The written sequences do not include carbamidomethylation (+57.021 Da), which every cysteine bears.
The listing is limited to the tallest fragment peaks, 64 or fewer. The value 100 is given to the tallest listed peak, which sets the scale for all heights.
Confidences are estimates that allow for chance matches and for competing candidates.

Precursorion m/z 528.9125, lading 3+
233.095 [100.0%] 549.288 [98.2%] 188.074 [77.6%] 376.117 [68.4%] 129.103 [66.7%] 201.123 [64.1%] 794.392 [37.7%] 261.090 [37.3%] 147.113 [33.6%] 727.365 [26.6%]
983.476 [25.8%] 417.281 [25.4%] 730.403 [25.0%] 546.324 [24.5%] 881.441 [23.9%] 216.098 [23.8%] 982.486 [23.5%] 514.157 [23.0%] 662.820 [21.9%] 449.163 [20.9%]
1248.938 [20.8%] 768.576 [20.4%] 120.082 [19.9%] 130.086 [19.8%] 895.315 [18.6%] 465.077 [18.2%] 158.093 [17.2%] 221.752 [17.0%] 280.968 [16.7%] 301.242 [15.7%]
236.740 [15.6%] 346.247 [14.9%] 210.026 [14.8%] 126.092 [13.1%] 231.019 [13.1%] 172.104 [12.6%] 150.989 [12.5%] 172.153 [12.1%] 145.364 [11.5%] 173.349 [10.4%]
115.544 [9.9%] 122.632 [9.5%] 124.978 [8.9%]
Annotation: 129.103 -> y1-H2O; 130.086 -> y1-NH3; 147.113 -> y1; 233.095 -> a2; 261.090 -> b2; 346.247 -> y3; 376.117 -> b3; 417.281 -> y4; 546.324 -> y5; 662.820 -> y12²⁺; 730.403 -> y7-CH4SO; 881.441 -> y8; 982.486 -> y9
Proposed sequence: MEDLNTSTM[+15.9949]EAAKK
Certainty: almost certain
Modified residues: oxidation on M9 | Monoisotopic mass: 1583.7171 Da | Explained intensity: 41% | Backbone bonds with an ion: 8 of 13 | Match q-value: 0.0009 | Protein match: Large ribosomal subunit protein uL11 (rplK, P66052) | Observed mass: 1583.716 Da | Order taken from the database: M1-E2, L4-N5, S7-M9, A12-K13

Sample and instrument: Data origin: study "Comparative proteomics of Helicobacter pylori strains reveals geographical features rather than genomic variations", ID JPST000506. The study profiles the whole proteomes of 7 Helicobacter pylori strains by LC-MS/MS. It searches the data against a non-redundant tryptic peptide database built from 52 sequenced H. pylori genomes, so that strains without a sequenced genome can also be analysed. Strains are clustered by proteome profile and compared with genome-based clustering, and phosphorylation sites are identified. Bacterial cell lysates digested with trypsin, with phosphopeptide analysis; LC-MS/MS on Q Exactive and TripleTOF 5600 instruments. Sample conditions: organism: Helicobacter pylori. Digest: trypsin.